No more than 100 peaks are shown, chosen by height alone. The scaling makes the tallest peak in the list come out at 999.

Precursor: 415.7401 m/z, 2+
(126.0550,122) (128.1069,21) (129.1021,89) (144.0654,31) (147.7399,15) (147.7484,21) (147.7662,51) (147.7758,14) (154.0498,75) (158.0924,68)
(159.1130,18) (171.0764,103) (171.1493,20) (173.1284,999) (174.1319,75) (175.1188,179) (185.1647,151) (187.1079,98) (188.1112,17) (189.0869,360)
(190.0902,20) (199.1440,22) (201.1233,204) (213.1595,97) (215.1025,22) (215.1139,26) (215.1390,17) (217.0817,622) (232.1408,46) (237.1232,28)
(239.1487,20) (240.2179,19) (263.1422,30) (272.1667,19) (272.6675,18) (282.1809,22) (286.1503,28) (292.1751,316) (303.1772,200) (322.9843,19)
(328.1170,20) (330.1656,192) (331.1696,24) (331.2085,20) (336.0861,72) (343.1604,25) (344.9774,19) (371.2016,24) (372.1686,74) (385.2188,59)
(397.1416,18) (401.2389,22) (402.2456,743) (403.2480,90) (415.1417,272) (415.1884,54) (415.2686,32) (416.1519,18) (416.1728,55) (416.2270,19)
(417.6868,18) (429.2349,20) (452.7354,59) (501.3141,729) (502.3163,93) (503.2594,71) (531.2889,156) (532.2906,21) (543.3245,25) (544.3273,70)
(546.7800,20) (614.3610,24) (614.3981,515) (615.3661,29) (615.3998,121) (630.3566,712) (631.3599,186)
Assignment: SEIVVAGR
Est. probability: 0.99
PTMs: none
Elemental formula: C35H63N11O12
Explained intensity: 49%
Cleavages seen: 6 of 7
Measured neutral mass: 829.466 Da
Specificity: one end was not made by the enzyme
Residues the ladder does not order: S1-E2
Peak assignments:
- 158.09: y1-NH3
- 171.15: internal-VV-CO
- 175.12: y1
- 185.16: internal-IV-CO
- 189.09: a2
- 190.09: a2 13C
- 199.14: internal-VV
- 213.16: internal-IV
- 215.11: y2-NH3
- 217.08: b2
- 232.14: y2
- 286.15: y3-NH3
- 303.18: y3
- 330.17: b3
- 331.17: b3 13C
- 385.22: y4-NH3
- 401.24: a4
- 402.25: y4
- 403.25: y4 13C
- 429.23: b4
- 501.31: y5
- 502.32: y5 13C
- 614.40: y6
- 615.40: y6 13C

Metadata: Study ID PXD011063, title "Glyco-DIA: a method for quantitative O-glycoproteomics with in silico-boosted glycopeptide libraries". The sample under study is from Homo sapiens. Sample details: material: serum; depletion: top 12 abundant proteins depleted; extract: Jacalin lectin enrichment (T/Tn glycopeptides), high-pH fractionated. The protease here was trypsin. The instrument in this experiment was Orbitrap Fusion; ions were fragmented by HCD.